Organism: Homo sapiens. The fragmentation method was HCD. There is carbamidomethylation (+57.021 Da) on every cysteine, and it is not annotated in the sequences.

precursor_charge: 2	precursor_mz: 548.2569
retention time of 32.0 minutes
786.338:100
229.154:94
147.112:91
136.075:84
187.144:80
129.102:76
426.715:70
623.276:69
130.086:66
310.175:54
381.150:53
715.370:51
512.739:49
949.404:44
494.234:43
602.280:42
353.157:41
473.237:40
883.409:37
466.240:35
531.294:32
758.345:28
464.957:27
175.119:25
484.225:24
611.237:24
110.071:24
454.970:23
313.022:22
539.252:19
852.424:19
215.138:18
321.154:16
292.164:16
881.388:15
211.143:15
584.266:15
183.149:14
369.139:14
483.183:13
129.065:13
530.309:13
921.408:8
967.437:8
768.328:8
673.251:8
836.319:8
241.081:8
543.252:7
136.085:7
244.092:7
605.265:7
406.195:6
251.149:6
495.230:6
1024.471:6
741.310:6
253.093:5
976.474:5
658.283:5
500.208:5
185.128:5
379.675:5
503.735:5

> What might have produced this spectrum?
{"AGDHIEYYK": "99%"}

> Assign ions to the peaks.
{"imm(H)": 110.07, "b2": 129.07, "y1-H2O": 129.10, "y1-NH3": 130.09, "imm(Y)": 136.08, "y1": 147.11, "b3": 244.09, "internal HI": 251.15, "internal DH": 253.09, "y2-H2O": 292.16, "y2": 310.18, "a4": 353.16, "b4": 381.15, "internal IEY": 406.20, "y6++": 426.72, "a5": 466.24, "y3": 473.24, "y7++": 484.23, "b5": 494.23, "y8-H2O++": 503.74, "y8++": 512.74, "precursor-H2O++": 539.25, "internal HIEY": 543.25, "y4-H2O": 584.27, "y4": 602.28, "b6-H2O": 605.27, "b6": 623.28, "y5": 715.37, "a7": 758.35, "b7-H2O": 768.33, "b7": 786.34, "y6": 852.42, "a8": 921.41, "b8": 949.40, "y8": 1024.47}

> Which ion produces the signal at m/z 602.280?
What appears at m/z 602.280 is y4, namely the last 4 residues (EYYK), charge 1+.